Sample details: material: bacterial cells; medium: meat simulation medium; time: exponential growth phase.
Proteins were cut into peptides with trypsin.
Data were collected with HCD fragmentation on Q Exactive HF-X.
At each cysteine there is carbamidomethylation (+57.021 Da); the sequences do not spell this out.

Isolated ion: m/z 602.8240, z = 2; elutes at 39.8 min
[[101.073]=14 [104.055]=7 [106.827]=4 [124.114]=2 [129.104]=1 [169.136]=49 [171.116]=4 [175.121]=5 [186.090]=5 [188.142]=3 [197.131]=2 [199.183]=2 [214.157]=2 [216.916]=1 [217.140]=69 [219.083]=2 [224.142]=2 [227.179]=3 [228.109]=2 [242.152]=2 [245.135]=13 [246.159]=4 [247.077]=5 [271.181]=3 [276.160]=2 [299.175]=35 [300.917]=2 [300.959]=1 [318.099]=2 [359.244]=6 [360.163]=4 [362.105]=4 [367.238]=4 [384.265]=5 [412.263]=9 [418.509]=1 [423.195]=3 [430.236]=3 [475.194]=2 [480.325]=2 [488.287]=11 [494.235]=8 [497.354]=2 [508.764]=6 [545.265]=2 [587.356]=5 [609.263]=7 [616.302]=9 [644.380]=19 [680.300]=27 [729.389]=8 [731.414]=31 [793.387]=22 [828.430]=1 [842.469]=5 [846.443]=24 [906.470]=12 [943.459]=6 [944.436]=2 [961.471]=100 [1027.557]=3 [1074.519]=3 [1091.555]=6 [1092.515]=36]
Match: IGQLIADAM(ox)EK
ID confidence: confident, 99%
PTMs: oxidation on M9
Elemental formula: C51H89N13O18S
Calculated mass: 1203.6169 Da
Precursor error: +13.7 ppm
Bonds covered: 9 of 10
Order not fixed by the main ion series: E10-K11
Peak assignments:
ion	m/z
imm(Q)	101.073
imm(M)	104.055
y1-18	129.104
b2	171.116
a3	271.181
y2	276.160
b3	299.175
a4	384.265
b4	412.263
y3	423.195
y4-64	430.236
y4	494.235
y9-18(2+)	508.764
y5-64	545.265
y5	609.263
y6-64	616.302
y6	680.300
y7-64	729.389
y7	793.387
y8-64	842.469
y8	906.470
y10-64	1027.557
y10-17	1074.519
y10	1091.555
Likely also present: IMDDSGVEIAR (2+, m/z 603.30): y1 175.121, b2 245.135, y2 246.159, y3 359.244, b3 360.163, b4 475.194, y4 488.287, y5 587.356, y6 644.380, y7 731.414, y8 846.443, y9 961.471, y10 1092.515